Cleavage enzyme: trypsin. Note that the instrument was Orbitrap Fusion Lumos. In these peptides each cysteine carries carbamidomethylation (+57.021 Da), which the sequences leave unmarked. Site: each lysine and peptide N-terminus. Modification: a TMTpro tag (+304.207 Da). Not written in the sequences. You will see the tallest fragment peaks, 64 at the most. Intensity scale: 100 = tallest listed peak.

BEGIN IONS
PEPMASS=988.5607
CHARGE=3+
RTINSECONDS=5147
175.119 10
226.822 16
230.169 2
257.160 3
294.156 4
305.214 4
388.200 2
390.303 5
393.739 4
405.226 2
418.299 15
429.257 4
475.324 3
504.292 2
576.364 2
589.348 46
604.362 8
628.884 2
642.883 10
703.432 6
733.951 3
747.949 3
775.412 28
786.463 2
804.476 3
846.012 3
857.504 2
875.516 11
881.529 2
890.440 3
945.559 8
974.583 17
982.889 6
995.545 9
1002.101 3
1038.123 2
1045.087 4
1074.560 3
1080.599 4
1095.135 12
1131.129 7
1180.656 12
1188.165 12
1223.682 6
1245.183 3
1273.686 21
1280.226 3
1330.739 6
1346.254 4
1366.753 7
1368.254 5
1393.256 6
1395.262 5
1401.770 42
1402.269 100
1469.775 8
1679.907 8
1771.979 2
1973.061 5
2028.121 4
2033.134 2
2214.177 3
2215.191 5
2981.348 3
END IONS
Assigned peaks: y1 175.119, y2-NH3 257.160, tag ion 305.214, y3-NH3 388.200, a1 390.303, y3 405.226, b1 418.299, b2 475.324, a3 576.364, y5 589.348, b3 604.362, b10++ 642.883, b4 703.432, b12++ 747.949, y7 775.412, b5-H2O 786.463, b5 804.476, b14++ 846.012, b6-H2O 857.504, b6 875.516, b15++ 881.529, y8 890.440, b16++ 945.559, b7 974.583, precursor-NH3+++ 982.889, y19++ 995.545, b17++ 1002.101, y20++ 1045.087, y10 1074.560, y21++ 1080.599, b19++ 1095.135, y22++ 1131.129, y23++ 1180.656, b21++ 1188.165, b22++ 1223.682, y24++ 1245.183, y25++ 1273.686, b23++ 1280.226, y14 1469.775, y16 1679.907, y19-NH3 1973.061
Candidate sequences:
1. LGEVTAVPGRPIPVAQLADADALMVR (near certain, 99%)
Modified residues: only the fixed ones
Formula: C125[13C]7H224N34[15N]2O38S
Calculated mass: 2962.6599 Da
Precursor error: +0.1 ppm
Intensity explained: 58%
Backbone bonds with an ion: 19 of 25
Order not fixed by the main ion series: P8-R10, P11-I12, P13-V14, A20-D21, M24-V25